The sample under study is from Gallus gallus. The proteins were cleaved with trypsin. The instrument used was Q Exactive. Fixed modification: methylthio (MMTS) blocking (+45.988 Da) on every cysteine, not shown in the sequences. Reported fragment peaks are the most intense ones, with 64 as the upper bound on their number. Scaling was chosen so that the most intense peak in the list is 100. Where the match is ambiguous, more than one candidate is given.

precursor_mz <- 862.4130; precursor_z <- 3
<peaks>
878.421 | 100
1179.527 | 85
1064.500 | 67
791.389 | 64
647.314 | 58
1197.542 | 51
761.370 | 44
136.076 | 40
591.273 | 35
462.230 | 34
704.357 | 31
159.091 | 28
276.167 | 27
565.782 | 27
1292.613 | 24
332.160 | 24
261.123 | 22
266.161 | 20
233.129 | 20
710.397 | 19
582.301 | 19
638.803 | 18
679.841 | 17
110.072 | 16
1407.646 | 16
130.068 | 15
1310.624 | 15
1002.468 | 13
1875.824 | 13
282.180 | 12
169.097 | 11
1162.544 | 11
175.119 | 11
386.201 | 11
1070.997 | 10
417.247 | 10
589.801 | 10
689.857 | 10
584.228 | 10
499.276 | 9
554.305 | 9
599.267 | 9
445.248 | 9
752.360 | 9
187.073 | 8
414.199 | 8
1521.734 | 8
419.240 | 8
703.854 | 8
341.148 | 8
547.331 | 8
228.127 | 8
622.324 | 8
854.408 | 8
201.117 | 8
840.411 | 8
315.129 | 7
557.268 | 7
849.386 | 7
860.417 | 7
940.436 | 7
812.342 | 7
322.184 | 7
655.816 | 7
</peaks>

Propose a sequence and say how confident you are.
* YPALHKPENQDIDWSSIEGETR [high]

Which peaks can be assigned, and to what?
{"175.119": "y1", "276.167": "y2", "462.230": "y4", "591.273": "y5", "704.357": "y6", "791.389": "y7", "878.421": "y8", "1064.500": "y9", "1179.527": "y10", "1292.613": "y11", "1407.646": "y12", "1875.824": "y16", "1002.468": "y17++", "1070.997": "y18++", "261.123": "b2", "332.160": "b3", "445.248": "b4", "582.301": "b5", "710.397": "b6", "589.801": "b10++", "647.314": "b11++", "703.854": "b12++", "1521.734": "b13", "761.370": "b13++", "854.408": "b14++", "860.417": "y8-H2O", "638.803": "b11-NH3++", "752.360": "b13-H2O++", "1197.542": "b21-NH3++", "233.129": "a2", "417.247": "a4", "554.305": "a5", "169.097": "PA internal", "187.073": "EG internal", "266.161": "HK internal", "282.180": "PAL internal", "322.184": "ALH internal", "341.148": "PEN internal", "419.240": "PALH internal", "547.331": "PALHK internal", "584.228": "PENQD internal", "110.072": "imm H", "136.076": "imm Y", "159.091": "imm W"}

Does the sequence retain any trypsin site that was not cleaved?
None present.